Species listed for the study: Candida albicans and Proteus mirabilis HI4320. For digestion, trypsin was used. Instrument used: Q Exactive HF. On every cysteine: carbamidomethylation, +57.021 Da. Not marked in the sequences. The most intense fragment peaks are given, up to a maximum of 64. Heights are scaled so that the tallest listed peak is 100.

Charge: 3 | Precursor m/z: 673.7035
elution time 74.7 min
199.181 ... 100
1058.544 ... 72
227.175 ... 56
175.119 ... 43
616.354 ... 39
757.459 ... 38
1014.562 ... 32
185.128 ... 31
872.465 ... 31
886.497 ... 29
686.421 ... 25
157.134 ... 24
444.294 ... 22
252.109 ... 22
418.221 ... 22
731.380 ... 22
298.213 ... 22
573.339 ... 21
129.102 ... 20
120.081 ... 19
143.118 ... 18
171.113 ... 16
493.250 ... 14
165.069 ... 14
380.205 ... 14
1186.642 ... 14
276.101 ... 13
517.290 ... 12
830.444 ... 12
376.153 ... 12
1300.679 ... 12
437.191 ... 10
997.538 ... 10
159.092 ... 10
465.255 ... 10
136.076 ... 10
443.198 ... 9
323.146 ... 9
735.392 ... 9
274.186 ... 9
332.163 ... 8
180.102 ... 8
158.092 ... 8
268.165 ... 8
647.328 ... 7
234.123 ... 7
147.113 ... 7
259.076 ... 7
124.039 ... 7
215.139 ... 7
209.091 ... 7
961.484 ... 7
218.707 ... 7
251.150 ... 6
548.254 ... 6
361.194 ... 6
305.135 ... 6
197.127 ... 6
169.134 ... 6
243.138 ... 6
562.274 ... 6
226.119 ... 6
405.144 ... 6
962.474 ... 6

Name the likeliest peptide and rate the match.
IIAVGQHNKPMVDVVGWR, near certain, 99%

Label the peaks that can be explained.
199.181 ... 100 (a2)
1058.544 ... 72 (y9)
227.175 ... 56 (b2)
175.119 ... 43 (y1)
616.354 ... 39 (y5)
757.459 ... 38 (?)
1014.562 ... 32 (?)
185.128 ... 31 (?)
872.465 ... 31 (?)
886.497 ... 29 (?)
686.421 ... 25 (?)
157.134 ... 24 (?)
444.294 ... 22 (?)
252.109 ... 22 (internal HN)
418.221 ... 22 (y3)
731.380 ... 22 (y6)
298.213 ... 22 (b3)
573.339 ... 21 (?)
129.102 ... 20 (?)
120.081 ... 19 (?)
143.118 ... 18 (internal AV-CO)
171.113 ... 16 (internal AV)
493.250 ... 14 (?)
165.069 ... 14 (?)
380.205 ... 14 (internal HNK)
1186.642 ... 14 (y10)
276.101 ... 13 (?)
517.290 ... 12 (y4)
830.444 ... 12 (y7)
376.153 ... 12 (?)
1300.679 ... 12 (y11)
437.191 ... 10 (internal GQHN)
997.538 ... 10 (?)
159.092 ... 10 (imm. W)
465.255 ... 10 (?)
136.076 ... 10 (?)
443.198 ... 9 (internal PMVD)
323.146 ... 9 (internal GQH)
735.392 ... 9 (?)
274.186 ... 9 (?)
332.163 ... 8 (?)
180.102 ... 8 (?)
158.092 ... 8 (y1-NH3)
268.165 ... 8 (?)
647.328 ... 7 (?)
234.123 ... 7 (?)
147.113 ... 7 (?)
259.076 ... 7 (?)
124.039 ... 7 (?)
215.139 ... 7 (?)
209.091 ... 7 (?)
961.484 ... 7 (y8)
218.707 ... 7 (?)
251.150 ... 6 (?)
548.254 ... 6 (?)
361.194 ... 6 (y2)
305.135 ... 6 (?)
197.127 ... 6 (?)
169.134 ... 6 (?)
243.138 ... 6 (?)
562.274 ... 6 (?)
226.119 ... 6 (?)
405.144 ... 6 (?)
962.474 ... 6 (?)
Apparently also in the isolation window: ALM[Oxidation]QEALEAVVR, charge 2, m/z 673.36; its peaks: b2 185.128, y2 274.186, b3 332.163, y4 444.294, y6 686.421, y7 757.459, y8 886.497, y9 1014.562